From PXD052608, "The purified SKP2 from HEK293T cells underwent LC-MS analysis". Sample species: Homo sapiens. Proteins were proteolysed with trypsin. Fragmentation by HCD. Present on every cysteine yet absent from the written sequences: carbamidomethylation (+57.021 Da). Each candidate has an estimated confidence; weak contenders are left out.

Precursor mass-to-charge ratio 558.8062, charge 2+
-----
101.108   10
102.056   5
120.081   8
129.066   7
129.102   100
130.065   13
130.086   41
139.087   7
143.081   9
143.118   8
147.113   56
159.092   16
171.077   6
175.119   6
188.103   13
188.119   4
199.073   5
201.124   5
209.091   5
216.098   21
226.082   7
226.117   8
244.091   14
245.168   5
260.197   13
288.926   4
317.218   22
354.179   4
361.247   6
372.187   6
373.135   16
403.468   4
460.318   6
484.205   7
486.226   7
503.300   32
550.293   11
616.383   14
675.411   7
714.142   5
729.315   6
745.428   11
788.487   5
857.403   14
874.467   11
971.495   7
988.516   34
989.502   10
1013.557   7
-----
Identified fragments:
- 147.113: y1 +K
- 260.197: y2 +I
- 317.218: y3 +G
- 503.300: y4 +W
- 616.383: y5 +I
- 745.428: y6 +E
- 874.467: y7 +Q[+0.9840]
- 988.516: y8 +N
- 372.187: b3 +KNQ[+0.9840]
- 857.403: b7
- 129.102: y1-H2O
- 130.086: y1-NH3
- 971.495: y8-NH3
- 226.117: b2-NH3
- 354.179: b3-H2O
- 484.205: b4-NH3
- 101.108: a1
- 550.293: prec-NH3++
- 216.098: NQ[+0.9840]-CO internal
- 244.091: NQ[+0.9840] internal
- 373.135: NQ[+0.9840]E internal
- 102.056: imm. E
- 159.092: imm. W
Plausible peptides:
* KNQ[+0.9840]EIWGIK (strong, 95%)
Modified residues: deamidation on Q3
Chemical formula: C51H81N13O15
Calculated monoisotopic mass: 1115.5975 Da
Explained intensity: 73%
Organism: Homo sapiens
Stretches of unproven order: none